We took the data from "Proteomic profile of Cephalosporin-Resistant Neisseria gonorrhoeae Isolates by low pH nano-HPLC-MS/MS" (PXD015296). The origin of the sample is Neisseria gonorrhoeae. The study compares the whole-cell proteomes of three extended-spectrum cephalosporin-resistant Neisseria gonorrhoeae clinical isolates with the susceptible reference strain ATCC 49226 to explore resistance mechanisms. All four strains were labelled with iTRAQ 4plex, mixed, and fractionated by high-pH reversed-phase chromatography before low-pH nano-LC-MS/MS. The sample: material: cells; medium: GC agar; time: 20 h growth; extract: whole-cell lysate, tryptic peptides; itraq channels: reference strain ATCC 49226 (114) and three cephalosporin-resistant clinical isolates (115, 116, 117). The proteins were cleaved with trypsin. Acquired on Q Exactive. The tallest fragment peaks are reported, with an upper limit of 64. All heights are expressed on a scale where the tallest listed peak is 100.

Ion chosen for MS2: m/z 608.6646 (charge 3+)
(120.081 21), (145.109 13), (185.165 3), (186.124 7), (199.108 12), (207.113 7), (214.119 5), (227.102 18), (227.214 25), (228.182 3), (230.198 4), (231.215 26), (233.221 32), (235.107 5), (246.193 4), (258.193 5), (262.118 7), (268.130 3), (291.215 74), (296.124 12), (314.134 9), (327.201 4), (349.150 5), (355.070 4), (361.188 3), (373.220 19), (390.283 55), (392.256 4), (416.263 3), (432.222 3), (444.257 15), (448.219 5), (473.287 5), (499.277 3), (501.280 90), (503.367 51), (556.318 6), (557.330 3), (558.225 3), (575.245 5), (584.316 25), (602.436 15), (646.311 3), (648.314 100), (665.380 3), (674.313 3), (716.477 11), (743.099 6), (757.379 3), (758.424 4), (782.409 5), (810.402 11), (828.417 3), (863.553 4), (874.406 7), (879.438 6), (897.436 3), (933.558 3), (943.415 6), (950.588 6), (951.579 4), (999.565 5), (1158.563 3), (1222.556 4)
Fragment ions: 120.08 -> Imm-F | 145.11 -> whole tag | 186.12 -> int(NV-CO) | 199.11 -> int(PE-CO) | 207.11 -> int(SF-CO) | 214.12 -> int(NV) | 227.10 -> int(PE) | 230.20 -> a1 | 235.11 -> int(SF) | 258.19 -> b1 | 262.12 -> int(FN) | 291.22 -> y1 | 296.12 -> int(PES-H2O) | 314.13 -> int(PES) | 327.20 -> int(NVL) | 349.15 -> int(SFN) | 361.19 -> int(FNV) | 373.22 -> b2 | 390.28 -> y2 | 416.26 -> a3 | 444.26 -> b3 | 448.22 -> int(SFNV) | 473.29 -> a4 | 501.28 -> b4 | 503.37 -> y3 | 575.25 -> int(PESFN) | 584.32 -> b5-CH4SO | 602.44 -> y4 | 648.31 -> b5 | 674.31 -> int(PESFNV) | 716.48 -> y5 | 863.55 -> y6 | 874.41 -> b7 | 933.56 -> y7-NH3 | 950.59 -> y7 | 1222.56 -> b10
Call: (+144.10)-IDAGM(+15.99)PESFNVLVK(+144.10) (secure)
Modifications: an iTRAQ 4-plex tag on the N-terminus, oxidation on M5 and an iTRAQ 4-plex tag on K14 | Backbone bonds with an ion: 12 of 13 | Protein: DNA-directed RNA polymerase subunit beta (rpoB, Q5F5R5) | Protein's organism: Neisseria gonorrhoeae | Precursor neutral mass: 1822.972 Da | Stretches of unproven order: P6-E7